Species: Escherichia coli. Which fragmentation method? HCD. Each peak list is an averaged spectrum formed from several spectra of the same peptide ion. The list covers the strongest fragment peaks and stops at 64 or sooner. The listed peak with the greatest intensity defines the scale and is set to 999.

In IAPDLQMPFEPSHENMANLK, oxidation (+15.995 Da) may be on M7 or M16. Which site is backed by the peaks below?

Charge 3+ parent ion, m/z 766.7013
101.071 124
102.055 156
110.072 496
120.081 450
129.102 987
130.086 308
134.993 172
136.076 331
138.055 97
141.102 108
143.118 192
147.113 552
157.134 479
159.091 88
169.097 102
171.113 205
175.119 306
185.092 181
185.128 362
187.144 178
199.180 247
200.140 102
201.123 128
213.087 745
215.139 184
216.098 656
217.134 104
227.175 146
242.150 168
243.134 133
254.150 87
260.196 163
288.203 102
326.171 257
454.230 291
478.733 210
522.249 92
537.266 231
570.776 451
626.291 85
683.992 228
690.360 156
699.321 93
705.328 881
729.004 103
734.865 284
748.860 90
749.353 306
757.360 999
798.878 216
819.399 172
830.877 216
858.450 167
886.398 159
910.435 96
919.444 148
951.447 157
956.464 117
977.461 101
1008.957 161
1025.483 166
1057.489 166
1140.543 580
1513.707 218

Checked against y10^2 at 570.776, y13^2 at 757.360 and y10 at 1140.543: M7 fits, no fit for M16. The site is M7, and the peptide is written IAPDLQM(+15.99)PFEPSHENMANLK.

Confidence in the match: 99%
Peaks accounted for: 101.07 = immonium Q; 102.06 = immonium E; 110.07 = immonium H; 120.08 = immonium F; 129.10 = y1-H2O; 130.09 = y1-NH3; 141.10 = int. AP-CO; 147.11 = y1; 157.13 = a2; 169.10 = int. AP; 185.09 = int. PS; 185.13 = b2; 213.09 = int. PD; 242.15 = int. LQ; 260.20 = y2; 326.17 = int. PDL; 454.23 = int. PDLQ; 478.73 = y8^2; 522.25 = y9^2; 570.78 = y10^2; 626.29 = y11-H2O^2; 690.36 = y6; 705.33 = y18^3; 729.00 = y19^3; 757.36 = y13^2; 798.88 = y14-CH4SO^2; 819.40 = y7; 830.88 = y14^2; 886.40 = y15-NH3^2; 919.44 = y16-CH4SO^2; 951.45 = y16^2; 956.46 = y8; 1008.96 = y17^2; 1025.48 = y9-H2O; 1057.49 = y18^2; 1140.54 = y10; 1513.71 = y13